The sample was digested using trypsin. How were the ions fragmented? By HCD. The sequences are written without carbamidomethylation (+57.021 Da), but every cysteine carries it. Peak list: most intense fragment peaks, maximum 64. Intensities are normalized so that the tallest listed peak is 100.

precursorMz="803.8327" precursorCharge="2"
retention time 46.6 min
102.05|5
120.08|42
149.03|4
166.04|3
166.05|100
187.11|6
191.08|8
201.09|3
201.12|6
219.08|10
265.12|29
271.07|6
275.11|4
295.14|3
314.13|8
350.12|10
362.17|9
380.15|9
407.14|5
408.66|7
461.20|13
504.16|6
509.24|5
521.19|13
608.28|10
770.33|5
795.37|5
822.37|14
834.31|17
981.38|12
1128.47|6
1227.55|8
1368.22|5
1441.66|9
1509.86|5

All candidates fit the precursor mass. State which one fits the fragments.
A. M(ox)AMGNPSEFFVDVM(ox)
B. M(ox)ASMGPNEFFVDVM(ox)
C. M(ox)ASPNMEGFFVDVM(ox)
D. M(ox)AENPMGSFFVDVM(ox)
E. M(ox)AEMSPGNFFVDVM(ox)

A: M(ox)AMGNPSEFFVDVM(ox). The matched b and y ions number 9 for A, 6 for B, 6 for C, 6 for D and 6 for E.

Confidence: probable
Close rivals: MAM(ox)GNPSEFFVDVM(ox) (outside chance)
Fragment assignments under the best match: 102.05 -> immonium E; 120.08 -> immonium F; 166.05 -> y1; 191.08 -> a2; 201.12 -> y2-CH4SO; 219.08 -> b2; 265.12 -> y2; 295.14 -> internal-FF; 314.13 -> internal-PSE; 350.12 -> b3; 362.17 -> internal-FVD; 380.15 -> y3; 407.14 -> b4; 461.20 -> y4-H2O; 504.16 -> b5-NH3; 509.24 -> internal-FFVD; 521.19 -> b5; 608.28 -> y5-H2O; 834.31 -> b8; 981.38 -> b9